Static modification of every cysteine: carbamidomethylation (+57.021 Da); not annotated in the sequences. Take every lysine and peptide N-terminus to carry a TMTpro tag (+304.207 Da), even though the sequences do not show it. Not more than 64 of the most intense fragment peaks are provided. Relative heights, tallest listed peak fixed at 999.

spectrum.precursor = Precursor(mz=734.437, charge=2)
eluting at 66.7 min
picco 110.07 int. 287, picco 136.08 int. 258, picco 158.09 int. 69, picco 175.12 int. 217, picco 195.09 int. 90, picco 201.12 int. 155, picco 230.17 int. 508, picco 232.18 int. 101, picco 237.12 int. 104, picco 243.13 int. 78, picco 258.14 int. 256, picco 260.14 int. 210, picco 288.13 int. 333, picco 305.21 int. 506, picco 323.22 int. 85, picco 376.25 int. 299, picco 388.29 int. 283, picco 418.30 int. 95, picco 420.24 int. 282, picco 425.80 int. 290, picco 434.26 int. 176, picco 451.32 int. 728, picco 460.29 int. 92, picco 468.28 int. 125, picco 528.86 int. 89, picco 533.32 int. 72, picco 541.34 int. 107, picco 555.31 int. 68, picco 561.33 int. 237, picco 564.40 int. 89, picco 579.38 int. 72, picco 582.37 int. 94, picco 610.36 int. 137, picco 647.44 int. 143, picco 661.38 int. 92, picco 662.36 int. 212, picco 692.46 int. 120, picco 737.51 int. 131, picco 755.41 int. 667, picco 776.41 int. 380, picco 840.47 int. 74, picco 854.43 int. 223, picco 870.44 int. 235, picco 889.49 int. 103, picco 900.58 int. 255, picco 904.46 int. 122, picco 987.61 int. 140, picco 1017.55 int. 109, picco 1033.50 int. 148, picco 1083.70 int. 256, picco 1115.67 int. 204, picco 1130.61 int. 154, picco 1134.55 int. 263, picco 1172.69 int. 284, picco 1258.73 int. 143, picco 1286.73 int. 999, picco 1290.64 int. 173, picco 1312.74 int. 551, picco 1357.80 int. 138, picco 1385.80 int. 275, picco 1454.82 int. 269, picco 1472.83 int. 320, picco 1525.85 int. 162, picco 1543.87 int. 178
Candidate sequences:
- DLQDQLK (possible)
- LDENLQK (possible)
More than one sequence is compatible with the scan.
Labelled peaks under the best match: 305.21 is intact tag | 420.24 is b1 | 451.32 is y1 | 468.28 is y5++ | 533.32 is b2 | 564.40 is y2 | 661.38 is b3 | 692.46 is y3 | 776.41 is b4 | 904.46 is b5 | 1017.55 is b6

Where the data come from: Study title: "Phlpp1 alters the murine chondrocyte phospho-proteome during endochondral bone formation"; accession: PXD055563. The specimen is from Mus musculus. enzyme=trypsin. Instrument of acquisition: Orbitrap Fusion Lumos.